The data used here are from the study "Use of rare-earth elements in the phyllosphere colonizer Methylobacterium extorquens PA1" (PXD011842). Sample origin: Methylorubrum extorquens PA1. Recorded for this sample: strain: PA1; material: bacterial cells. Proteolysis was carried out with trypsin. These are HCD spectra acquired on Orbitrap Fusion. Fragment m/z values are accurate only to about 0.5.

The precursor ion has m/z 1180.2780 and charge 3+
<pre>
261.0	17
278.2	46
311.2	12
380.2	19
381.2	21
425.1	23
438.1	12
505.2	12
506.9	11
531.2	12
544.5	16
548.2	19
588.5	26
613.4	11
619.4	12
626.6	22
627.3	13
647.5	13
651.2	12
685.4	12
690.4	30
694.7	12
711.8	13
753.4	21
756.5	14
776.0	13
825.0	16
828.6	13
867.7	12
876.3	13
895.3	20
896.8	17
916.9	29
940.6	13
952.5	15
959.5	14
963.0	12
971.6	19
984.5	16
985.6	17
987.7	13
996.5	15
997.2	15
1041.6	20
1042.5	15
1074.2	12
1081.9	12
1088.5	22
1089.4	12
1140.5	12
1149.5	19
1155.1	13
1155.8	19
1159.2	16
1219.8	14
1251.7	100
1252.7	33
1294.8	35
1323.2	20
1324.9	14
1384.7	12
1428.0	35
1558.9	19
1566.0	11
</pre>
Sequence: YNFPYPIGSVQKPNVGIVNSIPIGYMAAGNTTR (0.90)
Mods: none | Elemental formula: C161H248N42O46S | Explained intensity: 40% | Order taken from the database: Y1-N2, P4-Y5, P6-I7, S9-V18, N19-I21, P22-I23, Y25-M26, G29-R33
Ion assignments: b2-NH3 261.0, b2 278.2, b3 425.1, b4-NH3 505.2, y5 548.2, y6 619.4, y12^2 626.6, b5 685.4, y7 690.4, b7 895.3, b8 952.5, y9 984.5, b18^2 987.7, y10 1041.6, y10 iso1 1042.5, y12 1251.7, y12 iso1 1252.7, y28^2 1428.0, y15 1566.0